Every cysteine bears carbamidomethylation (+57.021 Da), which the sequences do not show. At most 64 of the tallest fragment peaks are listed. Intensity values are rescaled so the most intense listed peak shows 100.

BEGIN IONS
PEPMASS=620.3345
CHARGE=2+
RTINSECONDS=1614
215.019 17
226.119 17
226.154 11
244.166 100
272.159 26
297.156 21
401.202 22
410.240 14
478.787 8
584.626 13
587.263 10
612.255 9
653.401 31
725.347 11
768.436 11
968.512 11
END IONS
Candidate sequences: {"K[+72.0211]AEADPQAIPK": "strong"}
PTMs: lactylation on K1
Error: +3.0 ppm
Share of listed intensity explained: 82%
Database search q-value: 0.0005
Taxon: Homo sapiens
Precursor neutral mass: 1238.654 Da
Residues whose order the peaks leave open: K1-A2, P6-I9, P10-K11
Marked peaks: y2 244.166, y6 653.401, y7 768.436, y9 968.512, b2 272.159, b3 401.202, b5 587.263, y2-18 226.154, int(PQ) 226.119, int(PQA) 297.156, int(PQAI) 410.240

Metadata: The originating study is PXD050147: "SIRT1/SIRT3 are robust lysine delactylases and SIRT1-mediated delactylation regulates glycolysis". This one is from Homo sapiens. Experimental condition: strain: HepG2; material: cells; health: hepatoblastoma; genotype: wild type; extract: lysine lactylation peptide enrichment (pan anti-Kla). Proteins were subjected to digestion with trypsin. Precursors were fragmented using HCD; instrument: Q Exactive HF.